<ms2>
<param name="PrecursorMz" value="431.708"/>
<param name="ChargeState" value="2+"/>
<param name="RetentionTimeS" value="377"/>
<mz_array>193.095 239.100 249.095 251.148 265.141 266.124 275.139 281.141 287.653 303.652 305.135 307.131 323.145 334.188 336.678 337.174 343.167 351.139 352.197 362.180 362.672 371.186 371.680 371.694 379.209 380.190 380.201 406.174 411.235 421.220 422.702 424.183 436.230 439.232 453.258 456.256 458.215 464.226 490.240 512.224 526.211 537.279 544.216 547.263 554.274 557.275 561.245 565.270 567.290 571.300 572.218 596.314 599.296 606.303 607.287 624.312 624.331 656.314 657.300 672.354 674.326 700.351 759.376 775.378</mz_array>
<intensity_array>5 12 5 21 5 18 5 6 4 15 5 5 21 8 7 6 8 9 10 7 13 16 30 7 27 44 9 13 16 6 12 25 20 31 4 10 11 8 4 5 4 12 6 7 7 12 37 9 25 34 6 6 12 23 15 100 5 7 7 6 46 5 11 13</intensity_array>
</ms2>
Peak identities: 239.100 is y2+; 266.124 is int(HQ); 275.139 is b5-H2O++; 303.652 is b6-H2O++; 323.145 is int(HQG); 334.188 is int(TIH-H2O); 352.197 is int(TIH); 379.209 is int(IHQ); 406.174 is y4-H2O+; 411.235 is a4+; 421.220 is b4-H2O+; 422.702 is parent-H2O++; 424.183 is y4+; 436.230 is int(IHQG); 439.232 is b4+; 544.216 is y5-NH3+; 561.245 is y5+; 567.290 is b5+; 596.314 is a6+; 606.303 is b6-H2O+; 607.287 is b6-NH3+; 624.312 is b6+; 657.300 is y6-NH3+; 674.326 is y6+; 775.378 is y7+
Candidate: STIHQGYG [99%]
PTMs: none; Theoretical neutral mass: 861.3981 Da; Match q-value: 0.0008; Taxon: Mus musculus

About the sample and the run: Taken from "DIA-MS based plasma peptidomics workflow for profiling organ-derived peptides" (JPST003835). Sample organism: Mus musculus. The sample: material: pancreas; extract: endogenous peptide extract. The peptides were analyzed without enzymatic digestion. These spectra were measured on timsTOF HT.